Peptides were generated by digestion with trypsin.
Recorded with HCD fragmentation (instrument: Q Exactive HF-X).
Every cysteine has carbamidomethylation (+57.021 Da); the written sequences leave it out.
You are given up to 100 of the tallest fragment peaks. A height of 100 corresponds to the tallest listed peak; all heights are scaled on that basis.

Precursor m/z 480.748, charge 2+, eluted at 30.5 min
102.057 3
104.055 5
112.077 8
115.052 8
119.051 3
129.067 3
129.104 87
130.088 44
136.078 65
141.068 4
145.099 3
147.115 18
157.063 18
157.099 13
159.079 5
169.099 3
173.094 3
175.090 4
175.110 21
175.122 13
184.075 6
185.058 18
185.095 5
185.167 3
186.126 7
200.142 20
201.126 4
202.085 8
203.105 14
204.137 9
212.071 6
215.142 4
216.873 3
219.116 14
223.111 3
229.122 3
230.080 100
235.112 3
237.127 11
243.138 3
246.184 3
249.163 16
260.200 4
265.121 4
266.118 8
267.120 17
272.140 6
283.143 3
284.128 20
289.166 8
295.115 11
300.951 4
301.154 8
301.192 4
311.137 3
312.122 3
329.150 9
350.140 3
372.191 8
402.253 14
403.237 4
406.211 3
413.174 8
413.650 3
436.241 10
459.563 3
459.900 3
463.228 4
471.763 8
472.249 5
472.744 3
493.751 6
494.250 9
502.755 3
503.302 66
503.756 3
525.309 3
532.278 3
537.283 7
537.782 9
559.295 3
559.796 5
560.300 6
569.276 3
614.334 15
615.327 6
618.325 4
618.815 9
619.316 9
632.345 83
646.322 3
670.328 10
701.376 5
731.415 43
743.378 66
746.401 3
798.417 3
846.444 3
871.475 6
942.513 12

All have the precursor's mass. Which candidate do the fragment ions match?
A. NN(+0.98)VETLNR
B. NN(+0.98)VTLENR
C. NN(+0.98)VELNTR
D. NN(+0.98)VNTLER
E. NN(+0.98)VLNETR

Selected: A, NN(+0.98)VETLNR.

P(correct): 95%
Labelled peaks: y(1) (175.122) | y(2) (289.166) | y(3) (402.253) | y(4) (503.302) | y(5) (632.345) | y(6) (731.415) | y(7) (846.444) | b(2) (230.080) | b(3) (329.150) | y(2)-NH3 (272.140) | y(5)-H2O (614.334) | b(2)-H2O (212.071) | b(3)-H2O (311.137) | b(3)-NH3 (312.122) | a(2) (202.085) | a(3) (301.154) | imm E (102.057)